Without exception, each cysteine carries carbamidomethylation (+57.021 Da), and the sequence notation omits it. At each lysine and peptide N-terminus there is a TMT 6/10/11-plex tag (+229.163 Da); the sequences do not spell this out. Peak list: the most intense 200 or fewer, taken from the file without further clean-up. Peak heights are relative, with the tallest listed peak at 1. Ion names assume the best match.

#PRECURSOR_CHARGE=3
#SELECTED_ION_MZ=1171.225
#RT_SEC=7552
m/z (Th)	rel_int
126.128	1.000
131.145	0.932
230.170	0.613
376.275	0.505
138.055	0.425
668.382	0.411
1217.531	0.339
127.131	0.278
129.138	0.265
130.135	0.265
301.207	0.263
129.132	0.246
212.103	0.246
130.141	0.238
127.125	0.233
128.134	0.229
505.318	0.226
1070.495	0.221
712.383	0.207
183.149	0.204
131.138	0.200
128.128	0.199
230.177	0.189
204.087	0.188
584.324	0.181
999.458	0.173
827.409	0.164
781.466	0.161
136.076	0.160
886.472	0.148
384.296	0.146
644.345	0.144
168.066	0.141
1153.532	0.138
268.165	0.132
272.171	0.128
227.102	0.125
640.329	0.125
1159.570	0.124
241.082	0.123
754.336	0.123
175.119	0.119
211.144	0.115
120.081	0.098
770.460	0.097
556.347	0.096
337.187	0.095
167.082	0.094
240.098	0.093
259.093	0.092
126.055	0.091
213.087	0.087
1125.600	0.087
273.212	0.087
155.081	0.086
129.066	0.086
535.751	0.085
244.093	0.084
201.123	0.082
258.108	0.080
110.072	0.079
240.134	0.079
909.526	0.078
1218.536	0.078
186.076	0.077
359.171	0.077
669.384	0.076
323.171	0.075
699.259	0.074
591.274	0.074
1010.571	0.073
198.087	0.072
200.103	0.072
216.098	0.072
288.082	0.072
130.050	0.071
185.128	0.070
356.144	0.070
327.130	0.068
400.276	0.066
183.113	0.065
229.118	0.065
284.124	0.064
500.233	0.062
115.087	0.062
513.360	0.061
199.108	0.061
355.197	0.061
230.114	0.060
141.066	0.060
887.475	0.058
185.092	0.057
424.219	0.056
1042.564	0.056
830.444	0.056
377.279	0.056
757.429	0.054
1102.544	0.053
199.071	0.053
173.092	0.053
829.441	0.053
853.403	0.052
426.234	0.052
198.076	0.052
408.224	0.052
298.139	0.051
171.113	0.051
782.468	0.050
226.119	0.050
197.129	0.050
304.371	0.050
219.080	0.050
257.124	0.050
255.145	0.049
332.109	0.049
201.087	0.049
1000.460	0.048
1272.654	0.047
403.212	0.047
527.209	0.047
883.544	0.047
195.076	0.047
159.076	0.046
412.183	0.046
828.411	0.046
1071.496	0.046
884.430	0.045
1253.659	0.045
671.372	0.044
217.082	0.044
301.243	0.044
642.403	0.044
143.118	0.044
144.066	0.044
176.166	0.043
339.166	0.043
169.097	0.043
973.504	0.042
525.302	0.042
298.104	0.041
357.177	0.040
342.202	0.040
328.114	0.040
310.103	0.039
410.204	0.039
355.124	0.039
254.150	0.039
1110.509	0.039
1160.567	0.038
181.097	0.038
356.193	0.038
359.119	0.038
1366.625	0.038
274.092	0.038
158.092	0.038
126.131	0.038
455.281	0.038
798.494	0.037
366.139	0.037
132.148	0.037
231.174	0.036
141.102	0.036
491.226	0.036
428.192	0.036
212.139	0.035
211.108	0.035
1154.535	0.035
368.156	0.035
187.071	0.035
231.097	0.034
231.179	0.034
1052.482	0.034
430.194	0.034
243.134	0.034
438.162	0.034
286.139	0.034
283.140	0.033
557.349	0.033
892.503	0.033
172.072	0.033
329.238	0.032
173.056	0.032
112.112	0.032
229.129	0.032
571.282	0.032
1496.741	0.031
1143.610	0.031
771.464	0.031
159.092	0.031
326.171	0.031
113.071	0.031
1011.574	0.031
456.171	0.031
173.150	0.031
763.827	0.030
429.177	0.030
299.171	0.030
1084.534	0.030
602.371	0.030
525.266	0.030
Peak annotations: y1+ +R at 175.119, y2+ +P at 272.171, y3+ +M at 403.212, y5+ +GM at 591.274, y6+ +Y at 754.336, y7+ +V at 853.403, y9+ +QE at 1110.509, y11+ +QQ at 1366.625, b1+ +V at 329.238, b2+ +A at 400.276, b4+ +ED at 644.345, b5+ +L at 757.429, b6+ +E at 886.472, b7+ +S at 973.504, b8+ +E at 1102.544, b9+ +G at 1159.570, b10+ +L at 1272.654, y1-NH3+ at 158.092, y2-NH3+ at 255.145, b8-H2O+ at 1084.534, a1+ at 301.243, immonium Y at 136.076, whole tag at 230.170, tag reporter at 126.128, tag reporter at 126.131, tag reporter at 127.125, tag reporter at 127.131, tag reporter at 128.128, tag reporter at 128.134, tag reporter at 129.132, tag reporter at 129.138, tag reporter at 130.135, tag reporter at 130.141, tag reporter at 131.138, tag reporter at 131.145, tag reporter isotope at 132.148, whole tag isotope at 231.174, b6+ isotope at 887.475, b9+ isotope at 1160.567
First choice: VAEDLESEGLM(ox)AEEVQAVQQQEVYGMMPR, probability 0.90
Modifications: oxidation on M11
Protein match: Spectrin alpha chain, non-erythrocytic 1 (SPTAN1, Q13813)
Position in protein: 1153-1181
Neutral mass: 3510.653 Da
Order not fixed by the main ion series: E3-D4, M11-V18, Q21-E22, G25-M26

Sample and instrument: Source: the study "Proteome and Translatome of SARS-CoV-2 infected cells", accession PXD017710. Organism of origin: Homo sapiens. Recorded for this sample: run type: fraction series; material: cells; fraction: 2. Protein cleavage by trypsin. How were the spectra acquired? On Q Exactive HF, using HCD.